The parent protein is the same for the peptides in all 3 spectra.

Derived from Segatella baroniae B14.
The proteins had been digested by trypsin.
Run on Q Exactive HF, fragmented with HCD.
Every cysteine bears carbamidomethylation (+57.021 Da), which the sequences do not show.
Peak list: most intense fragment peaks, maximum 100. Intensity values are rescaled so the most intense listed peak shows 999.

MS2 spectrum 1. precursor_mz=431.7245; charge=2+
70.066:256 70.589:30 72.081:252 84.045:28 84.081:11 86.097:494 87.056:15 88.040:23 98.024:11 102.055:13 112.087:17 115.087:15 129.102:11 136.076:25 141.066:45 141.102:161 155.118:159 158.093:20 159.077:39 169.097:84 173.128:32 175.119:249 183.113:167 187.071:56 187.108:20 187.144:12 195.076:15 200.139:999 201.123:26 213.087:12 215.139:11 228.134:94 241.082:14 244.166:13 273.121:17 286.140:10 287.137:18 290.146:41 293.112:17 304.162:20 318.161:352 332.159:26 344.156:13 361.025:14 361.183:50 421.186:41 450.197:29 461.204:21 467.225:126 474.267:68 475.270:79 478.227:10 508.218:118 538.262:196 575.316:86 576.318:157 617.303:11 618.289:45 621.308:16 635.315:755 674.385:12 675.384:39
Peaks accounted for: y1 +R (175.119) | y2 +E (304.162) | y3 +Y (467.225) | y4 +A (538.262) | y5 +P (635.315) | y5++ (318.161) | b2 +NI (228.134) | y1-NH3 (158.093) | y2-NH3 (287.137) | y3-NH3 (450.197) | y5-H2O (617.303) | y5-NH3 (618.289) | a1 (87.056) | a2 (200.139) | PA-CO internal (141.102) | PA internal (169.097) | YE internal (293.112) | PAY internal (332.159) | PAYE internal (461.204) | immonium P (70.066) | immonium E-H2O (84.045) | immonium L/I (86.097) | immonium E (102.055) | immonium R-NH3 (112.087) | immonium Y (136.076)
Proposed peptide: NIPAYER (0.99)
Apparently also in the isolation window: ADVTLADR (2+, m/z 430.73): b2 (187.071) | b3 (286.140) | y2 (290.146) | y3 (361.183) | y4 (474.267) | y5 (575.316) | y6 (674.385)

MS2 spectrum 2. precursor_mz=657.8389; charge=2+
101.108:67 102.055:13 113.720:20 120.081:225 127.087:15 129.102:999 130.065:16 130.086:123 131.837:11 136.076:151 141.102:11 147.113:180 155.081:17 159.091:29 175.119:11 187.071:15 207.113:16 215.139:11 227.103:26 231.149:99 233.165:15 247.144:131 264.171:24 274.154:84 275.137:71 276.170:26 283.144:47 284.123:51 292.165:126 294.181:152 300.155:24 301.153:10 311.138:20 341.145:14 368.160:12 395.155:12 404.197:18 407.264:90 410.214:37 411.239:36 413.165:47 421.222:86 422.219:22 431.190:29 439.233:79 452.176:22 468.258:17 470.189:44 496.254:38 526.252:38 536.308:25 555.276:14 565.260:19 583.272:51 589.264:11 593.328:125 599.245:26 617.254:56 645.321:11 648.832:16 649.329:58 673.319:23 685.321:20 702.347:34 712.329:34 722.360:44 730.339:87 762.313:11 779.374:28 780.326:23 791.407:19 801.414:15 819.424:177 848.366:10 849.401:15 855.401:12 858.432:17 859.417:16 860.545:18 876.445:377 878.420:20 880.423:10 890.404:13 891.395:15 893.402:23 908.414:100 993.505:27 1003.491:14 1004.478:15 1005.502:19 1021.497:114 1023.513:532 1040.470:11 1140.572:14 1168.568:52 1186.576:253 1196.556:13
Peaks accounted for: y1 +K (147.113) | y2 +F (294.181) | y3 +L (407.264) | y4 +E (536.308) | y5 +G (593.328) | y7 +PE (819.424) | y7++ (410.214) | y8 +G (876.445) | y9 +F (1023.513) | y10 +Y (1186.576) | b2 +KY (292.165) | b3 +F (439.233) | b4 +G (496.254) | b7 +PEG (779.374) | b8 +E (908.414) | b9 +L (1021.497) | b10 +F (1168.568) | y1-H2O (129.102) | y1-NH3 (130.086) | y2-H2O (276.170) | y7-H2O (801.414) | y8-H2O (858.432) | y8-NH3 (859.417) | y9-H2O (1005.502) | b2-H2O (274.154) | b2-NH3 (275.137) | b3-H2O (421.222) | b8-H2O (890.404) | b8-NH3 (891.395) | b9-H2O (1003.491) | b9-NH3 (1004.478) | a1 (101.108) | a2 (264.171) | a3 (411.239) | a4 (468.258) | a8 (880.423) | a9 (993.505) | a10 (1140.572) | p-H2O++ (648.832) | p-NH3++ (649.329) | GP-CO internal (127.087) | GP internal (155.081) | EG internal (187.071) | PE internal (227.103) | YF-CO internal (283.144) | GPE internal (284.123) | GEL internal (300.155) | YF internal (311.138) | GPEG internal (341.145) | YFG internal (368.160) | PEGE internal (413.165) | FGPE internal (431.190) | PEGEL internal (526.252) | PEGELF internal (673.319) | immonium E (102.055) | immonium F (120.081) | immonium Y (136.076)
Proposed peptide: KYFGPEGELFK (0.99)

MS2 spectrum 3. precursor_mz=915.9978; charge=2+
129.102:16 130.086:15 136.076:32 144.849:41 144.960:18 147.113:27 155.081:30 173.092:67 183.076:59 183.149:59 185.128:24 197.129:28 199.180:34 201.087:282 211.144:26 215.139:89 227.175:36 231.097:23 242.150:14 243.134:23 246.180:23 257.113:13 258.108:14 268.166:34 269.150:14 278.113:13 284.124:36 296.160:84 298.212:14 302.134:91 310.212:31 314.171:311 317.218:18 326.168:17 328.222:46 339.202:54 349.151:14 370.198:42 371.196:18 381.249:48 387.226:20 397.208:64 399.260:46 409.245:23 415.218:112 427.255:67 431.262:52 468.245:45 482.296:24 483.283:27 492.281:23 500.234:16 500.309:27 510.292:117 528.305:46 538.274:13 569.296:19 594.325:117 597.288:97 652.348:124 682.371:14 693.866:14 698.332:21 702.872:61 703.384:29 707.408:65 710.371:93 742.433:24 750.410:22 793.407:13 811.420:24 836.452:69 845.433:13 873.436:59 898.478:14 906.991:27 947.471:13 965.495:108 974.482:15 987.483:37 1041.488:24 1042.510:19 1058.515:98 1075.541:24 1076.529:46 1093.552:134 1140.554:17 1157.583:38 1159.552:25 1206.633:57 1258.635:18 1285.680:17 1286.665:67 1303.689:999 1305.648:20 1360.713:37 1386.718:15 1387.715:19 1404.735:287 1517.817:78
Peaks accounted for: y1 +K (147.113) | y2 +V (246.180) | y3 +A (317.218) | y4 +N (431.262) | y5 +Y (594.325) | y6 +I (707.408) | y7 +E (836.452) | y8 +E (965.495) | y9 +Q (1093.552) | y10 +I (1206.633) | y11 +P (1303.689) | y11++ (652.348) | y12 +T (1404.735) | y12++ (702.872) | y13 +L (1517.817) | b2 +EA (201.087) | b3 +L (314.171) | b4 +L (427.255) | b5 +T (528.305) | y1-H2O (129.102) | y1-NH3 (130.086) | y9-H2O (1075.541) | y9-NH3 (1076.529) | y9-H2O++ (538.274) | y11-H2O (1285.680) | y11-NH3 (1286.665) | y12-H2O (1386.718) | y12-NH3 (1387.715) | y12-H2O++ (693.866) | y13-H2O++ (750.410) | b2-H2O (183.076) | b3-H2O (296.160) | b4-H2O (409.245) | b5-H2O (510.292) | a2 (173.092) | a4 (399.260) | a5 (500.309) | p-H2O++ (906.991) | PI-CO internal (183.149) | AL internal (185.128) | LT-H2O internal (197.129) | LL-CO internal (199.180) | PI internal (211.144) | LT internal (215.139) | LL internal (227.175) | IQ internal (242.150) | EI internal (243.134) | QE internal (258.108) | YN internal (278.113) | ALL internal (298.212) | LLT-H2O internal (310.212) | LLT internal (328.222) | PIQ internal (339.202) | YNA internal (349.151) | IQE internal (371.196) | PIQE internal (468.245) | IQEE internal (500.234) | PIQEE internal (597.288) | PIQEEI internal (710.371) | immonium Y (136.076)
Proposed peptide: EALLTPIQEEIYNAVK (0.99)

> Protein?
Cationic outer membrane protein OmpH (ompH_2, D8DT45).

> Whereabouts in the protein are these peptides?
NIPAYER (33-39), KYFGPEGELFK (101-111), EALLTPIQEEIYNAVK (114-129).

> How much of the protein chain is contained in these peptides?
The peptides cover 34 of the 171 residues, i.e. 20%.